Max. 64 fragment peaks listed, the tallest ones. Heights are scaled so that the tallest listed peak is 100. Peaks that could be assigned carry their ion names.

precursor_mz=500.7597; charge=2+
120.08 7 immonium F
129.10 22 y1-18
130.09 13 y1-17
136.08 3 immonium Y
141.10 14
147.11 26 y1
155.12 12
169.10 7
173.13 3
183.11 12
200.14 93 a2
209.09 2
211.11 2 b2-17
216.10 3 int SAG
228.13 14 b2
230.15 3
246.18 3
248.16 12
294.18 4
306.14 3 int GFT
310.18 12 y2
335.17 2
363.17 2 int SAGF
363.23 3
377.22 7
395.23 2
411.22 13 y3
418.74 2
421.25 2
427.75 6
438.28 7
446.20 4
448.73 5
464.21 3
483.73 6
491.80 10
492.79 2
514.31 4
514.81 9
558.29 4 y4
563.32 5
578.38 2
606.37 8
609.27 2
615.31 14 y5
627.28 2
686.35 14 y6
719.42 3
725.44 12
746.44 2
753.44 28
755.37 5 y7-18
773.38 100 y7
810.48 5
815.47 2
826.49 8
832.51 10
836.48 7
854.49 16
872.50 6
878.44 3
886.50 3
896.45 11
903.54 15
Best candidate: NISAGFTYK (almost certain, 99%)
PTMs: none
Molecular formula: C46H69N11O14
Calculated monoisotopic mass: 999.5025 Da
Error: +2.3 ppm
Bond coverage: 7 of 8
Taxon: Cellulophaga lytica
Measured neutral mass: 999.505 Da
Order taken from the database: N1-I2

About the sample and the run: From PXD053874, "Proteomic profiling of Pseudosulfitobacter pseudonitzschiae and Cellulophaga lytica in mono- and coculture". Species in the dataset: Cellulophaga lytica and Pseudosulfitobacter pseudonitzschiae. Digestion was done with trypsin. Fragmentation: HCD; instrument: Orbitrap Exploris 480.